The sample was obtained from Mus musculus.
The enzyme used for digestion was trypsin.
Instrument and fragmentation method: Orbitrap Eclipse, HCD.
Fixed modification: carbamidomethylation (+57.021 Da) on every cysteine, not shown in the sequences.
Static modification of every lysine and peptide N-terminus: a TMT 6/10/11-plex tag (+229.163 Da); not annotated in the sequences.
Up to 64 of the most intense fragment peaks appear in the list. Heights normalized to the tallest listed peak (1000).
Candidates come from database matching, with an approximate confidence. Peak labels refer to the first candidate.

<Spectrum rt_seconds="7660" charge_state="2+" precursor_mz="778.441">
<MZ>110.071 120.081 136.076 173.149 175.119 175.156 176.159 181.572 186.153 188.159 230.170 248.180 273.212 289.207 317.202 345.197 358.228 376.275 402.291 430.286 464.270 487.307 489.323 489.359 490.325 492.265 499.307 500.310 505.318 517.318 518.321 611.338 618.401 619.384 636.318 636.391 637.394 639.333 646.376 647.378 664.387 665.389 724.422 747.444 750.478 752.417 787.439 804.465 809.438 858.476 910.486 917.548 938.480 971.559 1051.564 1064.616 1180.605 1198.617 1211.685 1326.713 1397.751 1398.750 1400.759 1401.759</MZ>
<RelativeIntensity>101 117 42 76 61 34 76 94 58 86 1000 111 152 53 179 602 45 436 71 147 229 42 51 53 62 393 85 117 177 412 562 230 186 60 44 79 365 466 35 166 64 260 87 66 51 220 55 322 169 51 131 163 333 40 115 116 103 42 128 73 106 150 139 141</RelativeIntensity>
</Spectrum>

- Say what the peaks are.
  imm F 120.08 | tag ion 230.17 | a1 317.20 | b1 345.20 | y1 376.28 | a2 464.27 | y2-H2O 487.31 | b2 492.27 | y2 505.32 | a3 611.34 | y3 618.40 | b3 639.33 | a4 724.42 | y4 747.44 | b4 752.42 | y5-NH3 787.44 | y5 804.47 | b5 809.44 | a6 910.49 | y6 917.55 | b6 938.48 | b7 1051.56 | y7 1064.62 | b8 1180.61 | y8 1211.69

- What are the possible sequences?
  DFFLGELEK
Conf.: confident, 99%